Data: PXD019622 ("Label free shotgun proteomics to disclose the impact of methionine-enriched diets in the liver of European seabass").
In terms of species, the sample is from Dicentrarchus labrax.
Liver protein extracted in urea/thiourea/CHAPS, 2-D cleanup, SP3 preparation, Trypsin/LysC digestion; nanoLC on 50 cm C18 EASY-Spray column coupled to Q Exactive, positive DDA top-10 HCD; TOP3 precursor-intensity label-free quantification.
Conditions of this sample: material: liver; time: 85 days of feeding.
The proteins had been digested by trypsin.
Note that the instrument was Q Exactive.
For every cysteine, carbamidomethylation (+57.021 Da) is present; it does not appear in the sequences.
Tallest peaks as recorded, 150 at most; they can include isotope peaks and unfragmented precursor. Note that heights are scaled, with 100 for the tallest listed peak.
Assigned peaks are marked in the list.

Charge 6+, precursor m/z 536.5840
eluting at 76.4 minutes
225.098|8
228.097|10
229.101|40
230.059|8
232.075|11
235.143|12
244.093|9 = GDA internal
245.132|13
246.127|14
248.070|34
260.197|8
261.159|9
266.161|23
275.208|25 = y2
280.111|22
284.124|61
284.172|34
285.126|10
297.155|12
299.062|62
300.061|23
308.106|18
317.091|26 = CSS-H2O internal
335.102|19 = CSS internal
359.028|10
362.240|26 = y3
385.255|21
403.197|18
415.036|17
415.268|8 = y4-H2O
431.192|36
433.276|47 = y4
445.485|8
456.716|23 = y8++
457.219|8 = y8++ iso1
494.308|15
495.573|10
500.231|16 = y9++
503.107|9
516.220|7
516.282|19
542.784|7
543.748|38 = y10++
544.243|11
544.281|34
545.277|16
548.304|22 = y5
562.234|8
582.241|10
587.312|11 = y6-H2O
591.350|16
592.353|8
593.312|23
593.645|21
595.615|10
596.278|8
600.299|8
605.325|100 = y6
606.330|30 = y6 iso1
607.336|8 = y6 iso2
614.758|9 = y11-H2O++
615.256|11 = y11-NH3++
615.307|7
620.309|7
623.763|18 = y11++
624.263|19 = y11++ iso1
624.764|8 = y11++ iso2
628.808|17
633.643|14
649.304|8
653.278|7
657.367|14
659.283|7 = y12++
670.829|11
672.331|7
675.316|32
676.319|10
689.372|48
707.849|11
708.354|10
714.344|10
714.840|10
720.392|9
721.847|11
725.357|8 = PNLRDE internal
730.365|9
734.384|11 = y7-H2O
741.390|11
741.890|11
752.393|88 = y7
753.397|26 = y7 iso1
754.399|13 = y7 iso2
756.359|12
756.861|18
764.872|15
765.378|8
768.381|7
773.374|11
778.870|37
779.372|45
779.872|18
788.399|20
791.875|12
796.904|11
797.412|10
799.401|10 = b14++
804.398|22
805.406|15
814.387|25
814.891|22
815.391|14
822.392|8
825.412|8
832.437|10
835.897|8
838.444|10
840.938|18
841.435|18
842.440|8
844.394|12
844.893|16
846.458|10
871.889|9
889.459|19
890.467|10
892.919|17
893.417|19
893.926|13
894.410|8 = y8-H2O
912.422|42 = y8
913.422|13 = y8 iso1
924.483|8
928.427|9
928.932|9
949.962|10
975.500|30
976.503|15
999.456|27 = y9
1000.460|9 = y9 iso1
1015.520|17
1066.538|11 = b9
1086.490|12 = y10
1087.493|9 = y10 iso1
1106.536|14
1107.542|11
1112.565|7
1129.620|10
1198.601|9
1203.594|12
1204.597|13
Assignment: LPMPNLRDELHHSGWNACSSCFGDASKK [90%]
Calculated mass: 3213.4543 Da | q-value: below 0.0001